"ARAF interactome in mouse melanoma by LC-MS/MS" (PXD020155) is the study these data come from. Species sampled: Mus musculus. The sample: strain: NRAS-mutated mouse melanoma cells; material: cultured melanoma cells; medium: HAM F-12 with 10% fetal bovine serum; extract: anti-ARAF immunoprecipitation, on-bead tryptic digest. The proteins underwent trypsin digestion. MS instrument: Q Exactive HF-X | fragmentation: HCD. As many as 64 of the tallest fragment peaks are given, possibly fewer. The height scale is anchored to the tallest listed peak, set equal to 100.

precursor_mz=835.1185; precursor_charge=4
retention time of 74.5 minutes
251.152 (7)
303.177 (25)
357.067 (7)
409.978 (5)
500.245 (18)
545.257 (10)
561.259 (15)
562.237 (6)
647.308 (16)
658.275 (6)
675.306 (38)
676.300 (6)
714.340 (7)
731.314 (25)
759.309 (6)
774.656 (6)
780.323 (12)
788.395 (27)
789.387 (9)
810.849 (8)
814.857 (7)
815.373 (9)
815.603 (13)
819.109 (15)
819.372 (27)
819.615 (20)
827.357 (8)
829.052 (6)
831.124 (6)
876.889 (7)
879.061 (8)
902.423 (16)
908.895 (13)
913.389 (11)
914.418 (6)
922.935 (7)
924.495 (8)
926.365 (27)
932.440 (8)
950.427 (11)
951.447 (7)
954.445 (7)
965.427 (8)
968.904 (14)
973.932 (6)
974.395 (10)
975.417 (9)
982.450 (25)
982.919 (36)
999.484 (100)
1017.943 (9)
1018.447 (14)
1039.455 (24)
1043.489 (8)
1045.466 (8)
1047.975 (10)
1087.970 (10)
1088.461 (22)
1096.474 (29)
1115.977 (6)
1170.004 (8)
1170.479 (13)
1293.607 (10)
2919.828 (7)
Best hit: ADNNFNKEQQNAFYEILNM(+15.99)PNLNEEQR with a calcium ion in place of two protons (+37.947 Da) (unlocalised) (highly likely)
Protein match: Immunoglobulin G-binding protein A (spa, P38507); Position in protein: 154-180; Taxon: Staphylococcus aureus; Neutral mass: 3336.445 Da
Peaks accounted for:
y8	999.484
y5	675.306
b16++	982.919
b18++	1096.474
b15++	926.365
y6	788.395
y15++	982.450
y2	303.177
b17++	1039.455
y8++	500.245
y7	902.423
y4	561.259
y16++ iso1	1018.447
y14++	908.895
y15-CH4SO++	950.427
b18-NH3++	1087.970
b16-NH3++	974.395
y16++	1017.943
y13++	827.357
b19++	1170.004
y15-NH3++	973.932
y5-NH3	658.275